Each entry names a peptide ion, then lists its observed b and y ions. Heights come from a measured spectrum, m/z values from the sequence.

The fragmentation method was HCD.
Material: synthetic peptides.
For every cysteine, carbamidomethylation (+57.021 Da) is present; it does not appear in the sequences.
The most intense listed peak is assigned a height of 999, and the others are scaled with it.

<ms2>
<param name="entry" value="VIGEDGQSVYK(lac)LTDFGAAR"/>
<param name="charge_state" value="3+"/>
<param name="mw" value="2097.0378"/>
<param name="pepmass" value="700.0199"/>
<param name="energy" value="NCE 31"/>
<mzs>175.119 213.160 246.156 270.181 317.193 369.182 374.215 514.251 521.283 624.809 681.351 699.331 700.364 737.358 850.442 1048.495 1050.558 1213.621 1248.611</mzs>
<intensities>117 47 6 18 9 9 41 24 132 5 2 7 999 140 90 17 24 36 2</intensities>
<ion>"y1" "b2" "y2" "b3" "y3" "y7++" "y4" "b5" "y5" "b11++" "b12++" "b7" "y12++" "y7" "y8" "b10" "y9" "y10" "b11"</ion>
</ms2>

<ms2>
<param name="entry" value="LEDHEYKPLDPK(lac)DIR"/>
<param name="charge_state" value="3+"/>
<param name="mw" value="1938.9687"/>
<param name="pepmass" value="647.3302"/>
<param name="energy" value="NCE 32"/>
<mzs>175.119 243.134 288.203 350.703 358.161 403.230 408.217 458.214 495.220 506.740 513.285 563.282 577.332 603.346 620.796 624.262 658.864 669.322 700.399 787.326 815.426 826.894 849.428 883.436 915.421 928.510 1025.563 1125.557 1240.584</mzs>
<intensities>706 56 999 163 30 83 11 5 52 10 35 39 62 98 168 155 14 36 676 137 113 143 40 143 115 76 126 4 38</intensities>
<ion>"y1" "b2" "y2" "y5++" "b3" "y3" "y6++" "b7++" "b4" "b8++" "y8++" "b9++" "y9++" "y4" "b10++" "b5" "y10++" "b11++" "y5" "b6" "y6" "b13++" "y13++" "b14++" "b7" "y7" "y8" "b9" "b10"</ion>
</ms2>

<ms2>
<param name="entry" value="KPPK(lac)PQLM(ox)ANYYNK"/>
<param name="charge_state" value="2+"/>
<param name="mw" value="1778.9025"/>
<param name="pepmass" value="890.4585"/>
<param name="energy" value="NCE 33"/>
<mzs>147.113 226.155 261.156 424.219 523.324 587.282 678.853 701.325 772.362 826.411 861.519 919.398 1008.555 1257.593 1554.762</mzs>
<intensities>507 365 999 534 639 232 119 180 185 605 191 132 171 545 350</intensities>
<ion>"y1" "b2" "y2" "y3" "b4" "y4" "b11++" "y5" "y6" "y13++" "b7" "y7" "b8" "y10" "y12"</ion>
</ms2>

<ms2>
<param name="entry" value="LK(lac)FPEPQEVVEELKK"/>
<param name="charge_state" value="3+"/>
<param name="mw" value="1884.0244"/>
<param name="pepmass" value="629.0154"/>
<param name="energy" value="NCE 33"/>
<mzs>147.113 275.208 279.668 314.207 344.189 388.292 422.761 461.276 517.334 521.266 558.329 599.838 646.377 687.371 712.885 745.445 786.419 844.514 912.483 973.556 1041.525 1101.615 1198.668 1327.710 1424.763</mzs>
<intensities>352 169 32 999 42 156 62 759 108 59 65 779 290 531 206 556 408 532 73 591 62 133 557 82 85</intensities>
<ion>"y1" "y2" "b4++" "b2" "b5++" "y3" "y7++" "b3" "y4" "b8++" "b4" "y10++" "y5" "b5" "y12++" "y6" "y13++" "y7" "b7" "y8" "b8" "y9" "y10" "y11" "y12"</ion>
</ms2>

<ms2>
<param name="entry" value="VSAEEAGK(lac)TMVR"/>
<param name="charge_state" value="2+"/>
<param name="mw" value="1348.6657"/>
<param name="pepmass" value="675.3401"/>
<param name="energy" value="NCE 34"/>
<mzs>175.119 187.108 258.145 506.276 763.413 834.450 963.493 1092.535 1163.573 1250.604</mzs>
<intensities>999 124 198 186 583 537 451 253 159 127</intensities>
<ion>"y1" "b2" "b3" "y4" "y6" "y7" "y8" "y9" "y10" "y11"</ion>
</ms2>

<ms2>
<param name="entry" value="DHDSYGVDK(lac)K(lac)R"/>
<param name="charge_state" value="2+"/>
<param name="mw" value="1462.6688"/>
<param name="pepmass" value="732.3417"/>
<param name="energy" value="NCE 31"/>
<mzs>175.119 253.093 368.120 455.152 575.351 618.215 674.828 675.237 690.378 774.305 789.446 846.468 889.332 1009.531 1089.448 1096.563 1211.590 1289.564 1348.649</mzs>
<intensities>812 999 363 221 288 81 237 16 192 18 83 329 58 180 58 468 487 14 9</intensities>
<ion>"y1" "b2" "b3" "b4" "y3" "b5" "y10++" "b6" "y4" "b7" "y5" "y6" "b8" "y7" "b9" "y8" "y9" "b10" "y10"</ion>
</ms2>

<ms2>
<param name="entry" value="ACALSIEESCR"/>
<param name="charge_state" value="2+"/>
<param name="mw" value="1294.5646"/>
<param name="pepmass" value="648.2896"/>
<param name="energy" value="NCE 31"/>
<mzs>175.119 232.075 303.112 335.150 397.179 416.196 422.182 503.228 551.224 612.771 680.267 793.351 880.383 993.467 1064.504</mzs>
<intensities>759 445 567 55 76 82 68 72 107 29 319 418 999 252 447</intensities>
<ion>"y1" "b2" "b3" "y2" "y6++" "b4" "y3" "b5" "y4" "y10++" "y5" "y6" "y7" "y8" "y9"</ion>
</ms2>

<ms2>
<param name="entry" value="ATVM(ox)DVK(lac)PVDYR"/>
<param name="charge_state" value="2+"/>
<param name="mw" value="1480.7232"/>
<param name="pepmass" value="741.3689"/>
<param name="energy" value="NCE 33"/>
<mzs>173.092 175.119 272.160 338.182 419.196 425.227 453.209 515.268 534.223 552.278 605.792 633.291 649.330 833.407 849.446 948.515 1063.542 1210.577 1309.646</mzs>
<intensities>68 94 64 889 44 10 90 9 62 21 32 45 999 11 606 266 441 143 15</intensities>
<ion>"b2" "y1" "b3" "y2" "b4" "y6++" "y3" "b9++" "b5" "y4" "y9++" "b6" "y5" "b7" "y6" "y7" "y8" "y9" "y10"</ion>
</ms2>

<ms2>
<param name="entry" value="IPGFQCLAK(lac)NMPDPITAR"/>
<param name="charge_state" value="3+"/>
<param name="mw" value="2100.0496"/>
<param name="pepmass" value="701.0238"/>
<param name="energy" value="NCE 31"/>
<mzs>175.119 211.144 246.156 279.174 347.204 385.214 415.234 460.288 557.341 672.367 769.420 772.865 816.407 887.444 1014.504</mzs>
<intensities>306 85 24 140 74 253 10 50 999 88 706 25 37 15 78</intensities>
<ion>"y1" "b2" "y2" "y5++" "y3" "y7++" "b4" "y4" "y5" "y6" "y7" "b13++" "b7" "b8" "y9"</ion>
</ms2>

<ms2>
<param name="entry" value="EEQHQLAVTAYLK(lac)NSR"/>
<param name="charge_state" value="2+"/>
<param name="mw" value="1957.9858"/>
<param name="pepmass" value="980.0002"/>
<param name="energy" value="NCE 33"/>
<mzs>175.119 376.194 387.151 524.210 576.310 652.269 689.394 718.399 765.353 786.928 836.390 852.457 923.495 935.458 1024.542 1123.611 1194.648 1307.732 1435.790 1572.849</mzs>
<intensities>268 104 66 293 157 371 91 59 169 137 201 226 318 114 717 516 999 908 625 83</intensities>
<ion>"y1" "y3" "b3" "b4" "y4" "b5" "y5" "y12++" "b6" "y13++" "b7" "y6" "y7" "b8" "y8" "y9" "y10" "y11" "y12" "y13"</ion>
</ms2>

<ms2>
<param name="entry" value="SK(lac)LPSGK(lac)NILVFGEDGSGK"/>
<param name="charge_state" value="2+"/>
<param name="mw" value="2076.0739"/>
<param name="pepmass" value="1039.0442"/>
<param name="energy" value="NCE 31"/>
<mzs>147.113 204.134 288.155 291.166 348.188 401.239 463.215 498.292 561.295 592.257 641.374 649.279 790.402 796.347 838.928 842.462 893.965 895.470 956.505 1008.500 1069.589 1121.584 1182.673 1235.627 1428.810 1435.743 1492.764 1579.796 1676.849 1789.933</mzs>
<intensities>43 26 999 22 106 579 90 23 36 7 25 225 53 344 343 46 19 463 12 225 59 68 23 113 9 92 26 68 276 24</intensities>
<ion>"y1" "y2" "b2" "y3" "y4" "b3" "y5" "b4" "y11++" "y6" "b11++" "y7" "y15++" "y8" "y16++" "b7" "b16++" "y17++" "b8" "y10" "b9" "y11" "b10" "y12" "b12" "y13" "y14" "y15" "y16" "y17"</ion>
</ms2>